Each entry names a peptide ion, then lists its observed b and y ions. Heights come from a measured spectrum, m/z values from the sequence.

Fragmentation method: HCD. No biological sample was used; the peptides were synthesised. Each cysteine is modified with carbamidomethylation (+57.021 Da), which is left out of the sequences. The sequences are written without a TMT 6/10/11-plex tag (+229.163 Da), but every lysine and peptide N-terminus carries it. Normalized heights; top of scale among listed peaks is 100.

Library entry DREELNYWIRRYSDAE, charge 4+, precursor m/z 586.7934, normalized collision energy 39
148.060 70 y1
219.098 19 y2
251.153 22 b2 2+
315.674 11 b3 2+
345.197 44 b1
380.195 35 b4 2+
436.737 13 b5 2+
493.759 100 b6 2+
535.618 7 b10 3+
575.291 70 b7 2+
587.651 6 b11 3+
598.296 6 y9 2+
667.326 20 y15 3+
668.330 19 b8 2+
671.016 15 b13 3+
679.828 11 y10 2+
709.359 7 b14 3+
724.872 11 b9 2+
736.849 39 y11 2+
740.321 9 y6
793.392 30 y12 2+
857.913 7 y13 2+
922.434 9 y14 2+
986.510 13 b6
1149.574 7 b7

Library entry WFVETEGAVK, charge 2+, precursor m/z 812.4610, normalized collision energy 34
376.276 100 y1
416.250 95 b1
417.250 11 y6 2+
475.344 31 y2
546.381 12 y3
563.318 63 b2
603.403 52 y4
662.386 40 b3
732.445 18 y5
791.429 39 b4
833.493 35 y6
892.477 11 b5
962.536 29 y7
1021.519 16 b6
1061.604 22 y8
1078.541 8 b7
1149.578 15 b8
1208.672 30 y9
1248.646 11 b9

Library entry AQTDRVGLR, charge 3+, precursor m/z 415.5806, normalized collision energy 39
175.119 100 y1
222.650 2 y4 2+
288.203 6 y2
300.701 85 y5 2+
301.207 55 b1
345.224 74 y3
358.214 3 y6 2+
401.224 32 b5 2+
408.738 6 y7 2+
429.266 41 b2
444.293 60 y4
450.759 4 b6 2+
472.767 12 y8 2+
479.269 49 b7 2+
530.314 18 b3
535.811 25 b8 2+
645.341 41 b4

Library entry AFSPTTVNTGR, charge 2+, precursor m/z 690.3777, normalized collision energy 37
175.119 40 y1
232.140 8 y2
301.207 100 b1
333.188 7 y3
447.231 8 y4
448.276 44 b2
535.308 52 b3
546.299 8 y5
647.347 9 y6
733.408 19 b5
748.395 7 y7
834.456 33 b6
845.448 52 y8
932.480 42 y9
933.524 23 b7
1047.567 13 b8
1079.548 54 y10
1148.615 3 b9

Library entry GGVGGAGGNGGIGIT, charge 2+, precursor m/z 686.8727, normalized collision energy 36
120.066 10 y1
233.150 5 y2
287.192 2 b1
290.171 2 y3
344.213 6 b2
443.282 24 b3
500.303 22 b4
557.324 28 b5
628.362 43 b6
685.383 22 b7
742.405 20 b8
856.447 21 b9
913.469 16 b10
970.490 100 b11
1083.574 11 b12
1140.596 32 b13

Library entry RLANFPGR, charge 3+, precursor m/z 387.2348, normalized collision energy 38
165.100 15 y3 2+
175.119 57 y1
193.639 24 b1 2+
232.140 25 y2
250.181 2 b2 2+
285.700 5 b3 2+
329.193 100 y3
342.721 37 b4 2+
386.271 3 b1
416.256 14 b5 2+
464.782 4 b6 2+
476.262 18 y4
493.293 9 b7 2+
499.355 1 b2
570.393 4 b3
590.305 12 y5
661.342 9 y6
684.435 10 b4
774.426 6 y7
831.504 3 b5

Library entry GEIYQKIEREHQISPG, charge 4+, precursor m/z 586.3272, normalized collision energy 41
173.092 100 y2
260.124 16 y3
287.192 2 b1
416.234 13 b2
525.980 5 b9 3+
529.318 14 b3
568.994 13 b10 3+
589.353 9 b6 2+
614.681 45 b11 3+
643.025 7 y14 3+
645.895 4 b7 2+
657.367 39 b12 3+
692.382 5 b4
695.062 6 b13 3+
710.416 7 b8 2+
724.072 2 b14 3+
761.931 1 y11 2+
788.467 1 b9 2+
820.440 2 b5
852.988 6 b10 2+
907.492 7 y13 2+
921.517 5 b11 2+

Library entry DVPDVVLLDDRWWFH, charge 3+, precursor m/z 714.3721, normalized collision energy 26
156.077 84 y1
303.145 28 y2
345.197 2 b1
416.206 18 y5 2+
444.266 5 b2
473.720 18 y6 2+
489.224 5 y3
587.775 6 y8 2+
644.317 9 y9 2+
656.345 18 b4
675.304 3 y4
693.851 4 y10 2+
733.906 9 b11 2+
743.385 8 y11 2+
755.414 25 b5
826.946 12 b12 2+
831.405 1 y5
849.425 2 y13 2+
854.482 22 b6
919.986 48 b13 2+
946.432 2 y6
967.566 6 b7
993.520 100 b14 2+
1061.459 10 y7
1174.543 8 y8
1195.677 6 b9
1287.627 6 y9
1310.704 5 b10